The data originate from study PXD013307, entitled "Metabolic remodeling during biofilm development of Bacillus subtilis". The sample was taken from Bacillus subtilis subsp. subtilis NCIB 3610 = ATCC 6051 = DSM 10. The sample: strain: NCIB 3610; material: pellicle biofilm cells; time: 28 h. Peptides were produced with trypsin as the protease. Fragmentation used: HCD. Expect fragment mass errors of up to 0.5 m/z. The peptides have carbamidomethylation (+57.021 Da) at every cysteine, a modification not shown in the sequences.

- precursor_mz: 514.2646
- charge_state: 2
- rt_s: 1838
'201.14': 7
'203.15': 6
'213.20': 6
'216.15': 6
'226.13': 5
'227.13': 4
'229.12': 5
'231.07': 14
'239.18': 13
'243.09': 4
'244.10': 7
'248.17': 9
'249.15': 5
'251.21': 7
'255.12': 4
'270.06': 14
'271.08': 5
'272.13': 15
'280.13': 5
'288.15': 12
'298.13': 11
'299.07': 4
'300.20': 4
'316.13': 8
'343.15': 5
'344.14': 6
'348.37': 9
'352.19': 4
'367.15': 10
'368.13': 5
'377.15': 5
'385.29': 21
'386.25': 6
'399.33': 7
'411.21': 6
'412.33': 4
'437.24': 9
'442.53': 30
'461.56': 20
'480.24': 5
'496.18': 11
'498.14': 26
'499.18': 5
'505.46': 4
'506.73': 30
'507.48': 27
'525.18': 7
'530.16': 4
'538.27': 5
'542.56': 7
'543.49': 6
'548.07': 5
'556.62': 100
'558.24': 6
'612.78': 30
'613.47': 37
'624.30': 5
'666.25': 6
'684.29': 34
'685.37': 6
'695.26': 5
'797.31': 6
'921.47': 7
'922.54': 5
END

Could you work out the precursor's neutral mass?
1026.515 Da, calculated as (m/z − 1.00728) × 2.

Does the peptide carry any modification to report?
No.

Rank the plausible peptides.
DDIWLHTK
Chance of being right: 99%
Also possible: none in contention

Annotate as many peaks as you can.
y5 684.29, y4 498.14, y3 385.29, b2 231.07, y3-H2O 367.15, y2 248.17, a3 316.13, b3 344.14, a2 203.15, y5 isotope 685.37, y3 isotope 386.25, b2-H2O 213.20, y4-H2O 480.24, y4 isotope 499.18, b4 530.16

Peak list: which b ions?
b2, b3 and b4.

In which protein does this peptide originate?
Rqc2 homolog RqcH (rqcH, O34693), residues 481 to 488.

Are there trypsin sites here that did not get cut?
Zero missed sites.

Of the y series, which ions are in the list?
y2, y3, y4 and y5.